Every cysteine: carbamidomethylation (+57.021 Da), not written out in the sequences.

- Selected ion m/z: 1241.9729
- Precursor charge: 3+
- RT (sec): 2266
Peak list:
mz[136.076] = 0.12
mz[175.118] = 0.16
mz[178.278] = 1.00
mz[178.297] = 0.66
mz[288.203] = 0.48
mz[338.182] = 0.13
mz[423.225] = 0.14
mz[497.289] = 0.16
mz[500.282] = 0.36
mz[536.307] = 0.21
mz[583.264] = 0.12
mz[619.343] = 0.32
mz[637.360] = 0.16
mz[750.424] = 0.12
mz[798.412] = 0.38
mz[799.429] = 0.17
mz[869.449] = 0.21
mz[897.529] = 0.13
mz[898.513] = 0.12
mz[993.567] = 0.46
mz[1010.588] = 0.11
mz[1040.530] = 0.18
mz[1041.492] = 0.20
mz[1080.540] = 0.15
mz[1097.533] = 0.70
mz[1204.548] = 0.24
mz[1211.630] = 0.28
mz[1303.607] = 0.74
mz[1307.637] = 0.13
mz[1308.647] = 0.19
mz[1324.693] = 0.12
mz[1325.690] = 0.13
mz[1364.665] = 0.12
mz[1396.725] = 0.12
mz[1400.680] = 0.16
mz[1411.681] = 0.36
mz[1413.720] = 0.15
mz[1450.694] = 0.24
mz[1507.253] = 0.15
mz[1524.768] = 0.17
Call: VSVHCPVFDYVPPDLITLFISNIGGNAPSYIYR
Reliability: 90%
Could also be: none found
Mass error: +4.3 ppm
Source protein: Translation initiation factor eIF2B subunit beta (Eif2b2, Q99LD9)
Residues: 306-338
Protein's organism: Mus musculus
Measured neutral mass: 3722.897 Da
Order taken from the database: V1-C5, P6-D9, P13-F19, S21-I23, G25-N26, P28-I31
Fragment ions: 175.12 (y1 +R) | 338.18 (y2 +Y) | 798.41 (y6) | 869.45 (y7 +A) | 1040.53 (y9 +GN) | 1097.53 (y10 +G) | 1411.68 (y13 +SNI) | 1524.77 (y14 +I) | 583.26 (b5) | 1041.49 (b9) | 1204.55 (b10 +Y) | 1303.61 (b11 +V) | 1400.68 (b12 +P) | 1307.64 (y12-17) | 423.23 (PPDL internal) | 536.31 (PPDLI internal) | 136.08 (imm Y) | 1308.65 (y12-17 M+1)

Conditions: The sample under study is from Mus musculus. Sample conditions: material: chromatoid body from testis; genotype: Smg6 germ-cell conditional knockout (Ngn3-Cre); extract: DDX4 immunoprecipitation (chromatoid body isolation). Cleaved with trypsin. Recorded with HCD fragmentation (instrument: LTQ Orbitrap Elite).